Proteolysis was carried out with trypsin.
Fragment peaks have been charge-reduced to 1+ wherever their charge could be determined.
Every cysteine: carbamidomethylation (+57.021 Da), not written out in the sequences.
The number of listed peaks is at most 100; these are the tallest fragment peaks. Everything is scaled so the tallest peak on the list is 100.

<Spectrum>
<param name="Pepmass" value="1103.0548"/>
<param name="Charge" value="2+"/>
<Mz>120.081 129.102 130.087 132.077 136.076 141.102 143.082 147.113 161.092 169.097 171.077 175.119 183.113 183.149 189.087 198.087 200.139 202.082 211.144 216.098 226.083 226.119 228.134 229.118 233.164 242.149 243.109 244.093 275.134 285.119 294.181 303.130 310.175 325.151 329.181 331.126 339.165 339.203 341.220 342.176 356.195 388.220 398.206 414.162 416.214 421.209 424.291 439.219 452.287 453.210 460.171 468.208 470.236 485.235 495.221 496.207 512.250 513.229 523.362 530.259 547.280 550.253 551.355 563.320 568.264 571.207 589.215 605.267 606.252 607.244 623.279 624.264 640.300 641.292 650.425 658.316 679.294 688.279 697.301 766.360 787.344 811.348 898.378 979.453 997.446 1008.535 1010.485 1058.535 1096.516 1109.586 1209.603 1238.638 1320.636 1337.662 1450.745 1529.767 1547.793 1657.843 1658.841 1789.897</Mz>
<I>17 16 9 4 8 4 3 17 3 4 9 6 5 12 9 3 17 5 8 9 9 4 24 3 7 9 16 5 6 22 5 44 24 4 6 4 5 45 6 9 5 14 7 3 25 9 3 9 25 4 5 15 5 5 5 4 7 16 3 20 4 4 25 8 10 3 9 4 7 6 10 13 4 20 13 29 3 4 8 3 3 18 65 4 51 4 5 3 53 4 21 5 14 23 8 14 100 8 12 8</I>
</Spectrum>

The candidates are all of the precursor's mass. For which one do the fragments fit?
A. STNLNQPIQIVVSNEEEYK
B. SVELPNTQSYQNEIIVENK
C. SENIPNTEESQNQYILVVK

Answer: A (STNLNQPIQIVVSNEEEYK). Matched b and y ions per candidate: 20 for A, 1 for B and 2 for C.

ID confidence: 99%
What each peak is: 147.113 (y1+), 310.175 (y2+), 439.219 (y3+), 568.264 (y4+), 697.301 (y5+), 811.348 (y6+), 898.378 (y7+), 997.446 (y8+), 1096.516 (y9+), 1209.603 (y10+), 1337.662 (y11+), 1450.745 (y12+), 1547.793 (y13+), 1789.897 (y15+), 189.087 (b2+), 303.130 (b3+), 416.214 (b4+), 530.259 (b5+), 658.316 (b6+), 1109.586 (b10+), 129.102 (y1-H2O+), 130.087 (y1-NH3+), 421.209 (y3-H2O+), 550.253 (y4-H2O+), 679.294 (y5-H2O+), 1320.636 (y11-NH3+), 1657.843 (y14-H2O+), 1658.841 (y14-NH3+), 171.077 (b2-H2O+), 285.119 (b3-H2O+), 398.206 (b4-H2O+), 512.250 (b5-H2O+), 513.229 (b5-NH3+), 640.300 (b6-H2O+), 641.292 (b6-NH3+), 161.092 (a2+), 275.134 (a3+), 388.220 (a4+), 183.149 (int(PI-CO)), 198.087 (int(TN-H2O)), 200.139 (int(NL-CO)), 202.082 (int(SN)), 211.144 (int(PI)), 216.098 (int(TN)), 226.083 (int(NE-H2O)), 226.119 (int(QP)), 228.134 (int(NL)), 242.149 (int(IQ)), 243.109 (int(NQ)), 244.093 (int(NE)), 329.181 (int(TNL)), 331.126 (int(SNE)), 339.203 (int(QPI)), 341.220 (int(QIV)), 342.176 (int(NLN)), 356.195 (int(LNQ)), 452.287 (int(PIQI)), 460.171 (int(SNEE)), 470.236 (int(NLNQ)), 551.355 (int(PIQIV)), 650.425 (int(PIQIVV)), 136.076 (Y immonium)